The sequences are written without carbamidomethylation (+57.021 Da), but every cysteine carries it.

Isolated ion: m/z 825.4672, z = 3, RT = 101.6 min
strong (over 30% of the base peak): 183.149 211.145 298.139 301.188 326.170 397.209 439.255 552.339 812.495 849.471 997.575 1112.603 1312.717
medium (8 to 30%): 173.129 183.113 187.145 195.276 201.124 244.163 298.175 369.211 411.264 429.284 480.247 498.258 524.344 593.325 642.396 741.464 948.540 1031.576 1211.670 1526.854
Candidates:
1. LPIDIPAEVTITVDGQAVNVKGPK (confident)
Molecular formula: C111H188N28O35
Mass error: +0.2 ppm
Intensity explained: 90%
Bonds covered: 15 of 23
Residues whose order the peaks leave open: L1-P2, I3-D4, P6-E8, T10-I11, G15-Q16, N19-V20, P23-K24
Assigned peaks:
  244.163 y2
  301.188 y3
  429.284 y4
  642.396 y6
  741.464 y7
  812.495 y8
  997.575 y10
  1112.603 y11
  1211.670 y12
  1312.717 y13
  1526.854 y15
  211.145 b2
  439.255 b4
  552.339 b5
  849.471 b8
  948.540 b9
  1031.576 b10-H2O
  183.149 a2
  524.344 a5
  173.129 internal-VT-CO
  183.113 internal-VT-H2O
  201.124 internal-VT
  298.139 internal-PAE
  326.170 internal-PID
  397.209 internal-DIPA
  498.258 internal-PAEVT

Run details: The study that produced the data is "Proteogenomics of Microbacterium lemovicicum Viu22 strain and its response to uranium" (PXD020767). The biological source of the sample is Microbacterium sp. LEw-1055. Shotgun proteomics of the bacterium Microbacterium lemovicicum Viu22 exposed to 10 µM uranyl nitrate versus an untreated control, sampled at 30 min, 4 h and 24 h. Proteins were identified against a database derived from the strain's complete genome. Sample conditions: strain: Viu22. The digestion used trypsin. Instrument for these spectra: Q Exactive HF.